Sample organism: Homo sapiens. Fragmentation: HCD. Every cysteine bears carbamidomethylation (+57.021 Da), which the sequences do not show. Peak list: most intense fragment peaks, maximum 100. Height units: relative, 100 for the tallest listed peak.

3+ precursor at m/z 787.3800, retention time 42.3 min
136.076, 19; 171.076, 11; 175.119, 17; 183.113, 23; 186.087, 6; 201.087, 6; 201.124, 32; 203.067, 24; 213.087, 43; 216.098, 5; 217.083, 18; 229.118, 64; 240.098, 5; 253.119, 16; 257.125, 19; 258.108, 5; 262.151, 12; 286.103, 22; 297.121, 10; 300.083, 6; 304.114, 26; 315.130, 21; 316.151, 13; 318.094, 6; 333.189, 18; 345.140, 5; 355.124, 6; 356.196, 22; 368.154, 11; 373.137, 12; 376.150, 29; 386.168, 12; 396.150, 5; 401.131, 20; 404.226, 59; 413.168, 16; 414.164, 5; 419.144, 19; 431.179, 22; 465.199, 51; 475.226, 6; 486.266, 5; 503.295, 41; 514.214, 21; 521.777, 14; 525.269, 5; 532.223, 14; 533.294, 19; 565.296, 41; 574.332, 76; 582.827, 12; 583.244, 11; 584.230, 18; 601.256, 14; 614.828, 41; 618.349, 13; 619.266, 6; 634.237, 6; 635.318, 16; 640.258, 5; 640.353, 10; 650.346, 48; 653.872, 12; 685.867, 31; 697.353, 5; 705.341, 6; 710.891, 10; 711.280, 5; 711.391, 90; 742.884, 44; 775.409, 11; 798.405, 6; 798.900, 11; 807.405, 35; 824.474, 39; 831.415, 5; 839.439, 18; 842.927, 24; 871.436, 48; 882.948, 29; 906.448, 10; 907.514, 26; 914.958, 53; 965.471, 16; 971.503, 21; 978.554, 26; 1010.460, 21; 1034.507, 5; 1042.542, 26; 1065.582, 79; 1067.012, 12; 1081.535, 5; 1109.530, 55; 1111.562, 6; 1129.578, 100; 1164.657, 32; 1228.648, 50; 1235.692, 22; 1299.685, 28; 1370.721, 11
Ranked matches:
1. LDSDTSGAENAAVSAM(+15.99)LHAVAASR - 99%
Modifications: oxidation on M16
Formula: C95H158N30O38S
Explained intensity: 78%
Bonds covered: 22 of 23
Source protein: Coiled-coil domain-containing protein 97 (CCDC97, Q96F63)
Position in protein: 51-74
Neutral mass: 2359.118 Da
Order not fixed by the main ion series: L1-D2
Ion assignments:
y1 175.119
y2 262.151
y3 333.189
y4 404.226
y5 503.295
y6 574.332
y7 711.391
y7^2 356.196
y8 824.474
y9 971.503
y10 1042.542
y10^2 521.777
y11 1129.578
y11^2 565.296
y12 1228.648
y12^2 614.828
y13 1299.685
y13^2 650.346
y14 1370.721
y14^2 685.867
y15^2 742.884
y16^2 807.405
y17^2 842.927
y18^2 871.436
y19^2 914.958
y20^2 965.471
b2 229.118
b3 316.151
b4 431.179
b5 532.223
y9-64 907.514
y10-64 978.554
y11-64 1065.582
y11-18 1111.562
y11-64^2 533.294
y12-64 1164.657
y12-64^2 582.827
y13-64 1235.692
y13-64^2 618.349
y15-64^2 710.891
y16-64^2 775.409
y16-18^2 798.405
y16-17^2 798.900
y18-64^2 839.439
y19-64^2 882.948
y19-17^2 906.448
b4-18 413.168
b5-18 514.214
a2 201.124
NA internal 186.087
AE internal 201.087
DS internal 203.067
SGA internal 216.098
DT internal 217.083
GAE-18 internal 240.098
NAA internal 257.125
GAE internal 258.108
SDT-18 internal 286.103
AEN-18 internal 297.121
DSD-18 internal 300.083
SDT internal 304.114
AEN internal 315.130
DSD internal 318.094
SGAE internal 345.140
AENA internal 386.168
DSDT internal 419.144